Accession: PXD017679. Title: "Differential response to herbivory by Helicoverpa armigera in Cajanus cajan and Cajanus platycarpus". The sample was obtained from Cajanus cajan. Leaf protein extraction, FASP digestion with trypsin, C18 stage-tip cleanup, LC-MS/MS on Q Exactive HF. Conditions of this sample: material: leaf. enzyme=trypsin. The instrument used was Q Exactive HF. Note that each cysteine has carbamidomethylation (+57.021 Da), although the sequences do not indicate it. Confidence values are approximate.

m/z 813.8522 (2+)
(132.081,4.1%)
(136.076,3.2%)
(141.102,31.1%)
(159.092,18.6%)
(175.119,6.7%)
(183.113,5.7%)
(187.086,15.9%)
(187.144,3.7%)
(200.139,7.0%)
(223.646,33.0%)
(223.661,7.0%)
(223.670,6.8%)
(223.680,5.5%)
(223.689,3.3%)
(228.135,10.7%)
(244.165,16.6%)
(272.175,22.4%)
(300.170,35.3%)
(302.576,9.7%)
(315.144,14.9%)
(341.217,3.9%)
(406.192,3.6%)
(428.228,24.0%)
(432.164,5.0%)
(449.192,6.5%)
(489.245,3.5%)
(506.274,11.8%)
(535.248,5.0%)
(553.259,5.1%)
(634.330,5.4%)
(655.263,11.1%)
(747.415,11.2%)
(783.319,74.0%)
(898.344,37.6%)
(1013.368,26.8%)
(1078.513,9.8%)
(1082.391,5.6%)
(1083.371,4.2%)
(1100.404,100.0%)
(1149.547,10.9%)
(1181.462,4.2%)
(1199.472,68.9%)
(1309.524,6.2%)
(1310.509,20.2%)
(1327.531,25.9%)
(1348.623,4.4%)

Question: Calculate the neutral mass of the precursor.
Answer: (m/z − 1.00728) × 2 = 1625.690 Da.

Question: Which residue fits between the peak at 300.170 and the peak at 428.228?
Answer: Here the gap is 128.058, a match for glutamine (Q) with its residue mass of 128.059.

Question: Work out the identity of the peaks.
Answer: 175.12 -> y1; 449.19 -> y3; 783.32 -> y6; 898.34 -> y7; 1013.37 -> y8; 1100.40 -> y9; 1199.47 -> y10; 1327.53 -> y11; 300.17 -> b2; 428.23 -> b3; 432.16 -> y3-NH3; 1082.39 -> y9-H2O; 1083.37 -> y9-NH3; 1181.46 -> y10-H2O; 1309.52 -> y11-H2O; 1310.51 -> y11-NH3; 655.26 -> y11-H2O++; 272.18 -> a2; 200.14 -> int QV-CO; 228.14 -> int QV; 315.14 -> int WQ; 136.08 -> immonium Y; 159.09 -> immonium W

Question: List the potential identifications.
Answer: LWQVSDDGNYNCR
Conf.: very strong, 99%

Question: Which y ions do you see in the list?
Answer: y1, y3, y6, y7, y8, y9, y10 and y11.

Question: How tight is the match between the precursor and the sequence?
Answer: The calculated m/z equals 813.8519; accordingly, the error equals +0.4 ppm.

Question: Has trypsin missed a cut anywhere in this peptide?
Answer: Zero missed sites.

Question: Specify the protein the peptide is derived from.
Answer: Pre-mRNA-processing factor 19 (KK1_002823, A0A151SP13), residues 326 to 338.